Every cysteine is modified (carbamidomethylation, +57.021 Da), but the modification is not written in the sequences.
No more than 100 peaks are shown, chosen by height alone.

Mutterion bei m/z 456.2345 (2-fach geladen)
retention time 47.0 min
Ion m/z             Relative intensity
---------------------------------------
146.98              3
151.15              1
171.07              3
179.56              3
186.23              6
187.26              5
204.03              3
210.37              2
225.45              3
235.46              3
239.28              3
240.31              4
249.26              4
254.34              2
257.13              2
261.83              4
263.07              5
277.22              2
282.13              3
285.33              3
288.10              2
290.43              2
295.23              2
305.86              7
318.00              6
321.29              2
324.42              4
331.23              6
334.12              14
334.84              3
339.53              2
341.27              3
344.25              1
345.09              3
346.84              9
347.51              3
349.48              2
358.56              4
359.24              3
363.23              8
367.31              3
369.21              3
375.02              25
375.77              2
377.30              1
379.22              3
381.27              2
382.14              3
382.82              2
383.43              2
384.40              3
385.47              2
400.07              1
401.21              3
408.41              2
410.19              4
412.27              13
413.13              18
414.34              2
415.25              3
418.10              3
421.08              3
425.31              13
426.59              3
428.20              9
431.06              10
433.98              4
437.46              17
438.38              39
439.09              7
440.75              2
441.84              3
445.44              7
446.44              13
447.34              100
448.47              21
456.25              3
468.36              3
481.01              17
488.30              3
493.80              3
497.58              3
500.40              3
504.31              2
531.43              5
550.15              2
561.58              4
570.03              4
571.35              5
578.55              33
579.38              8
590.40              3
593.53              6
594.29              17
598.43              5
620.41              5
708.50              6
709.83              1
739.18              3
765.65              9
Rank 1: (fo)-GTFFLNGK
Confidence in the match: very likely
Modified residues: formylation on the N-terminus | Formula: C43H62N10O12 | Theoretical neutral mass: 910.4549 Da | Stretches of unproven order: G1-F3, G7-K8
Peaks accounted for: 204.03 (y(2)), 431.06 (y(4)), 578.55 (y(5)), 334.12 (b(3)), 481.01 (b(4)), 594.29 (b(5)), 447.34 (p-H2O 2+), 579.38 (y(5) iso1)

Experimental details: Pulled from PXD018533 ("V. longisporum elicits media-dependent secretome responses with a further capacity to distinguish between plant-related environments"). Source species: Verticillium longisporum. Conditions of this sample: strain: Vl43; material: culture supernatant (exoproteome); medium: simulated xylem medium; time: 4 days in test medium after 4 days pre-culture. For digestion, trypsin was used. Instrument = LTQ Orbitrap Velos; fragmentation = CID. Fragment m/z values are accurate only to about 0.5.